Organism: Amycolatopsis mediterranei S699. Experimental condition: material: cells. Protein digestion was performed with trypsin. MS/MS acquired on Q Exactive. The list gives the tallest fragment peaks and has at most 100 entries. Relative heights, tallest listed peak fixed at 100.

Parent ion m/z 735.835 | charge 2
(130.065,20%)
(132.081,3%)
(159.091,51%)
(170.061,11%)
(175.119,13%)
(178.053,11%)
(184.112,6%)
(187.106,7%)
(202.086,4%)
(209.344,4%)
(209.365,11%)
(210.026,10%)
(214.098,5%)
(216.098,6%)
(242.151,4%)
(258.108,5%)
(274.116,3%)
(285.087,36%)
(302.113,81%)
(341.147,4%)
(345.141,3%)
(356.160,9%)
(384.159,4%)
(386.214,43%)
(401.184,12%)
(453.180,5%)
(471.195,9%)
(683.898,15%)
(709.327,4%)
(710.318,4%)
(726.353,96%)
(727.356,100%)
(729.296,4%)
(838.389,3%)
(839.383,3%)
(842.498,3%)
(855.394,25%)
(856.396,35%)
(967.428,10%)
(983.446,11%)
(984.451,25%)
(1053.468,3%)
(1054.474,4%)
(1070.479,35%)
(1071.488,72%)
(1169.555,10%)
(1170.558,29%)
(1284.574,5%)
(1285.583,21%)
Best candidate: WDVSQEPNEPNR
Probability: 0.99
Not ruled out: none
Formula: C62H91N19O23; Theoretical neutral mass: 1469.6535 Da; Explained intensity: 47%; Backbone bonds with an ion: 8 of 11; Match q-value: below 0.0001; Protein: Phosphatase (RAM_47580, A0A9R0UFK4); Residues the ladder does not order: P7-E9, P10-N11
Matched peaks: y6 = 726.353, b2 = 302.113, imm. W = 159.091, y3 = 386.214, y9 = 1070.479, y7 = 855.394, y1 = 175.119, b3 = 401.184, y8 = 983.446, y10 = 1169.555, internal VS = 187.106, internal SQ = 216.098, internal QE = 258.108, y11 = 1284.574, y9-NH3 isotope = 1054.474, internal EPN = 341.147, y6-NH3 = 709.327, y9-NH3 = 1053.468, internal SQE = 345.141, a2 = 274.116